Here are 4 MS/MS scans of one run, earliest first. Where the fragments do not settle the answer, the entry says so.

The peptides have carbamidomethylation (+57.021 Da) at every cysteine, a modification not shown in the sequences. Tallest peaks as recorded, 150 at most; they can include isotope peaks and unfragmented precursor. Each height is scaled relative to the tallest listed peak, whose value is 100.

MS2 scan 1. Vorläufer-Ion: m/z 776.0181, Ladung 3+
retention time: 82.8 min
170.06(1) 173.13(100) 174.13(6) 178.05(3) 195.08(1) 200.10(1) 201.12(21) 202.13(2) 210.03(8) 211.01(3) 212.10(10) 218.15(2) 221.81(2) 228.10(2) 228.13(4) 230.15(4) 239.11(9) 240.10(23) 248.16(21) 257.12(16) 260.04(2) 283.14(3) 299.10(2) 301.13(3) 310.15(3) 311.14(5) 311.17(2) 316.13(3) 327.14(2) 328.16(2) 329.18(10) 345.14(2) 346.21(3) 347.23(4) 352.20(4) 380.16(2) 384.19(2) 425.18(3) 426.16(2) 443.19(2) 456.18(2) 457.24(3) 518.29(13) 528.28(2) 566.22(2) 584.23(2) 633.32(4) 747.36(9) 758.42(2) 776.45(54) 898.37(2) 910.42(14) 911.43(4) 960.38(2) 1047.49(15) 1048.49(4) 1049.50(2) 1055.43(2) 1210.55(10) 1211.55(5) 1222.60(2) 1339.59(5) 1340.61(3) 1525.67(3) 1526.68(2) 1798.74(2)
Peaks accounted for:
y2 +TK: 248.16
y3 +V: 347.23
y5 +GN: 518.29
y6 +N(deam): 633.32
y7 +N: 747.36
y8 +Y: 910.42
y9 +H: 1047.49
y10 +Y: 1210.55
y11 +E: 1339.59
y12 +W: 1525.67
b2 +TV: 201.12
b3 +Q: 329.18
b4 +Q: 457.24
y2-H2O: 230.15
b3-H2O: 311.17
a2: 173.13
int QA: 200.10
int VQ: 228.13
int QQ: 257.12
int YH: 301.13
int WE: 316.13
int QQA: 328.16
int ADGT: 345.14
int QQAD: 443.19
a2 isotope: 174.13
b2 isotope: 202.13
y8 isotope: 911.43
y9 isotope: 1048.49
y10 isotope: 1211.55
y12 isotope: 1526.68
Top candidate: TVQQADGTWEYHYNN(deam)GNVTK (high)
Bonds covered: 13 of 19 | Species: Leishmania tarentolae

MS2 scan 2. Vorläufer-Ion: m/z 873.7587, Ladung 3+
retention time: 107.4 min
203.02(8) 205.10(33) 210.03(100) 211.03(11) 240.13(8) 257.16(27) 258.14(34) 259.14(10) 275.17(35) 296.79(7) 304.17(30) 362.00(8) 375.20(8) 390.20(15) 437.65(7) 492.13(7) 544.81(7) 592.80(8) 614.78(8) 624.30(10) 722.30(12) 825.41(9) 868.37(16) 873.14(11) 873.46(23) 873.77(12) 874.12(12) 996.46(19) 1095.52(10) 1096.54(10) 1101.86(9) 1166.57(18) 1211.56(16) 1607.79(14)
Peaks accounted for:
y2 +QK: 275.17
y3 +D: 390.20
y5 +AY: 624.30
y7 +DE: 868.37
y8 +K: 996.46
y9 +V: 1095.52
y10 +A: 1166.57
y14: 1607.79
b2 +FG: 205.10
b3 +V: 304.17
b4 +A: 375.20
b8: 825.41
b11 +WAE: 1211.56
y2-H2O: 257.16
y2-NH3: 258.14
Top candidate: FGVAGQQHWAELQAVKDEAYDQK selected as M+1 (high)
Bonds covered: 13 of 22 | Species: Leishmania tarentolae

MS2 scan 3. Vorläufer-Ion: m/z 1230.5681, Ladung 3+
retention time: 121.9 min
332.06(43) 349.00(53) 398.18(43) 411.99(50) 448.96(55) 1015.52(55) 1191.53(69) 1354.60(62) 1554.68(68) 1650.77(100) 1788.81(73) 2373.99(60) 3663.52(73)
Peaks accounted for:
y9: 1191.53
y10 +Y: 1354.60
y12 +EA: 1554.68
b16: 1650.77
Top candidate: SETTVGDGTNRNLAAYHLYAEAYQTQQEESWR selected as M+1 (low)

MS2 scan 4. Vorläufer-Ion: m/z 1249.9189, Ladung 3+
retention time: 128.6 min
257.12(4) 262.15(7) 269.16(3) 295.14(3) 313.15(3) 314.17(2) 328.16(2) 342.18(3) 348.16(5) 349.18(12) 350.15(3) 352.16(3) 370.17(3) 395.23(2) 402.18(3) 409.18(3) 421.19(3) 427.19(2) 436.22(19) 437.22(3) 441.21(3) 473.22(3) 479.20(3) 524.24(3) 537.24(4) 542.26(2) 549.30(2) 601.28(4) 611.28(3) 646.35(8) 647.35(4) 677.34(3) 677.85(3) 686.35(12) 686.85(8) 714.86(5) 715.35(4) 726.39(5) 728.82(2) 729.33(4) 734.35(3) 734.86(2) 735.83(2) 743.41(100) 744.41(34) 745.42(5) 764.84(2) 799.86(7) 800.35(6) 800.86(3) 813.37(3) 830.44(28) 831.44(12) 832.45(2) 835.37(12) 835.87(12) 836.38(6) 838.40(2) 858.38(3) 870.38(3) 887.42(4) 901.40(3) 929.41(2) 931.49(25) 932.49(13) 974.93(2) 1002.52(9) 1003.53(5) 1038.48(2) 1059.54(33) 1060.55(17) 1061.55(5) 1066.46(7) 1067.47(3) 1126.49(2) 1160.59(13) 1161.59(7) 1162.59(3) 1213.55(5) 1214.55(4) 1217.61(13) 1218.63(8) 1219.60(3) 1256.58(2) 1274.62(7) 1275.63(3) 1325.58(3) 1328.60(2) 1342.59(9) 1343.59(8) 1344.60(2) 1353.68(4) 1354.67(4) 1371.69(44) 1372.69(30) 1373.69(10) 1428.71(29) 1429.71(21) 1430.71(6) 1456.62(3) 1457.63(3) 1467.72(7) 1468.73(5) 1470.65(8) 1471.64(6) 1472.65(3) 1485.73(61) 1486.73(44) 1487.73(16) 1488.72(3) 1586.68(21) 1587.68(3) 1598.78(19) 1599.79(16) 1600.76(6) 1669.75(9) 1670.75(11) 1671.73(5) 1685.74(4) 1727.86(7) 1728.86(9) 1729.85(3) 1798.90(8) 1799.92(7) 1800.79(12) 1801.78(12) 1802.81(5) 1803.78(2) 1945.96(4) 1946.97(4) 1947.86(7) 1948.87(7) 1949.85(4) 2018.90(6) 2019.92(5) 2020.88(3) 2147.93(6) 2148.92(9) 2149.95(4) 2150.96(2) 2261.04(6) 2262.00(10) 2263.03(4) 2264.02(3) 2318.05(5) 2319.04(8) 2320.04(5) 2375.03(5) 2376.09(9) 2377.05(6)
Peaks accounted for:
y2 +SR: 262.15
y3 +S: 349.18
y4 +S: 436.22
y5 +L: 549.30
y6 +P: 646.35
y7 +P: 743.41
y8 +S: 830.44
y9 +T: 931.49
y10 +A: 1002.52
y11 +G: 1059.54
y12 +T: 1160.59
y13 +G: 1217.61
y14 +G: 1274.62
y15 +P: 1371.69
y15++: 686.35
y16 +G: 1428.71
y16++: 714.86
y17 +G: 1485.73
y19 +EL: 1727.86
y20 +A: 1798.90
y21 +F: 1945.96
b5: 402.18
b6 +A: 473.22
b7 +Q: 601.28
b8 +Q: 729.33
b9 +E: 858.38
b10 +A: 929.41
b11 +H: 1066.46
b12 +F: 1213.55
b13 +E: 1342.59
b14 +Q: 1470.65
b14++: 735.83
b15++ +Q: 799.86
b16 +A: 1669.75
b16++: 835.37
b17 +M: 1800.79
b18 +F: 1947.86
b19 +A: 2018.90
b20 +E: 2147.93
b21 +L: 2261.04
b22 +G: 2318.05
b23 +G: 2375.03
y15-H2O: 1353.68
y15-NH3: 1354.67
y15-H2O++: 677.34
y17-H2O: 1467.72
a11: 1038.48
int QQ: 257.12
int PGGT: 313.15
int AEL: 314.17
int FAE: 348.16
int AMF: 350.15
int PGGTG: 370.17
int SPPL: 395.23
int AMFA: 421.19
int PGGTGA: 441.21
int MFAE: 479.20
y4 isotope: 437.22
y6 isotope: 647.35
y15-H2O++ isotope: 677.85
y15++ isotope: 686.85
y16++ isotope: 715.35
y7 isotope: 744.41
y7 2nd isotope: 745.42
b15++ isotope: 800.35
b15++ 2nd isotope: 800.86
y8 isotope: 831.44
y8 2nd isotope: 832.45
b16++ isotope: 835.87
b16++ 2nd isotope: 836.38
y9 isotope: 932.49
y10 isotope: 1003.53
y11 isotope: 1060.55
y11 2nd isotope: 1061.55
b11 isotope: 1067.47
y12 isotope: 1161.59
y12 2nd isotope: 1162.59
b12 isotope: 1214.55
y13 isotope: 1218.63
y14 isotope: 1275.63
b13 isotope: 1343.59
b13 2nd isotope: 1344.60
y15 isotope: 1372.69
y15 2nd isotope: 1373.69
y16 isotope: 1429.71
y16 2nd isotope: 1430.71
y17-H2O isotope: 1468.73
b14 isotope: 1471.64
b14 2nd isotope: 1472.65
y17 isotope: 1486.73
y17 2nd isotope: 1487.73
b16 isotope: 1670.75
y19 isotope: 1728.86
b17 isotope: 1801.78
y21 isotope: 1946.97
b18 isotope: 1948.87
b20 isotope: 2148.92
b22 isotope: 2319.04
b22 2nd isotope: 2320.04
Top candidate: AAAMGAQQEAHFEQQAMFAELGGPGGTGATSPPLSSSR selected as M+2 (high)
Bonds covered: 32 of 37 | Species: Leishmania tarentolae

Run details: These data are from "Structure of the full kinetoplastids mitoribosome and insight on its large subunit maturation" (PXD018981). The study's record names Leishmania tarentolae and Trypanosoma cruzi cruzi. Cryo-EM study of mitoribosomes purified from the kinetoplastid parasites Leishmania tarentolae and Trypanosoma cruzi. Proteomics of the purified mitoribosome samples identifies their protein composition. The two species are analysed separately, without a treatment comparison. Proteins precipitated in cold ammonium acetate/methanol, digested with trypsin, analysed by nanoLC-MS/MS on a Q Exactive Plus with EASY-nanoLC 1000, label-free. Digestion protease: trypsin. Fragmentation was done with HCD.